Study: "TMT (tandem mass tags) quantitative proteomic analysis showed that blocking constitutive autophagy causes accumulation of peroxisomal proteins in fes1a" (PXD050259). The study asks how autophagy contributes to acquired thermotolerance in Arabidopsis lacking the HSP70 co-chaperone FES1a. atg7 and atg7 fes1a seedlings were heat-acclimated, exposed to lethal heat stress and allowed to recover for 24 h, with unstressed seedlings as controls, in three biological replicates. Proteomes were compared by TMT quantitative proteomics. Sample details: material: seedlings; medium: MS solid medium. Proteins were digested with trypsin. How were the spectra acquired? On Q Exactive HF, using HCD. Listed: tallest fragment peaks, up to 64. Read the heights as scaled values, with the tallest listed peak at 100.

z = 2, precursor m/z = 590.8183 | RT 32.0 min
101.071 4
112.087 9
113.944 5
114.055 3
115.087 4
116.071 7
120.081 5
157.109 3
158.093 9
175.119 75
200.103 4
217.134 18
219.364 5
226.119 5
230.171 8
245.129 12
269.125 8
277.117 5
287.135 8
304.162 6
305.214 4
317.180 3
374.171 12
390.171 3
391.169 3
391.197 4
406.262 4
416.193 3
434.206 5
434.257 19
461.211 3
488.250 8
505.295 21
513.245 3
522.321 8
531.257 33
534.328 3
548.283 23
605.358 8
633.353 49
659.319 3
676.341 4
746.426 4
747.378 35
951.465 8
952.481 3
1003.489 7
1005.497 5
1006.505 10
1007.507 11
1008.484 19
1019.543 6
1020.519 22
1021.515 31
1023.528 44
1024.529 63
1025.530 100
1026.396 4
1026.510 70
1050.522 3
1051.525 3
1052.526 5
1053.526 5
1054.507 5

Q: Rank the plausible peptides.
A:
#1 [TMTpro]-EAQPFER - good, 95%

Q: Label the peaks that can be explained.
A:
101.07: immonium Q
112.09: immonium R-NH3
120.08: immonium F
157.11: y1-H2O
158.09: y1-NH3
175.12: y1
287.14: y2-NH3
304.16: y2
305.21: tag ion
374.17: internal-PFE
406.26: a1
434.21: y3-NH3
434.26: b1
505.30: b2
531.26: y4-NH3
548.28: y4
605.36: a3
633.35: b3
659.32: y5-NH3
676.34: y5
747.38: y6